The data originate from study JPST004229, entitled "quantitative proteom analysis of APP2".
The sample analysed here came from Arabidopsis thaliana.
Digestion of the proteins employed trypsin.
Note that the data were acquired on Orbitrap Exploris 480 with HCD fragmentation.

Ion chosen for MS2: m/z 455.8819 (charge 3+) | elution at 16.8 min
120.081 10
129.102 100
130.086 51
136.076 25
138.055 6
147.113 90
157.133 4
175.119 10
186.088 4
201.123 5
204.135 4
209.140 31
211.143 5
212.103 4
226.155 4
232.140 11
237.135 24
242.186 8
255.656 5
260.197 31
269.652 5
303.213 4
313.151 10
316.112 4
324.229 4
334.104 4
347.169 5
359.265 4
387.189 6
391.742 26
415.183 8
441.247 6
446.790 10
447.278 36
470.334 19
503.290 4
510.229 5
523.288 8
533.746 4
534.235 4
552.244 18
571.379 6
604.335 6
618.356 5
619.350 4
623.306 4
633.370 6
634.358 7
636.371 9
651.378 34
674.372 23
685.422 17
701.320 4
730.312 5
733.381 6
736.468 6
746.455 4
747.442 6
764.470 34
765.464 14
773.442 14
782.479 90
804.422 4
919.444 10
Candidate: LDAM[+15.9949]DAETAEKR
Probability correct: 0.90
Also possible: -
Modified residues: oxidation on M4
Calculated mass: 1364.6242 Da
Precursor mass error: -0.2 ppm
Explained intensity: 6%
Backbone bonds with an ion: 8 of 11
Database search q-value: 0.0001
Source protein: ABC transporter F family member 1 (ABCF1, Q9FJH6)
Taxon: Arabidopsis thaliana
Residues the ladder does not order: L1-A3, A9-E10
Ions assigned:
- y1, 175.119
- y8, 919.444
- y5, 604.335
- y6, 733.381
- a2, 201.123
- y7, 804.422
- y4, 503.290
- y2, 303.213
- y9 2+, 533.746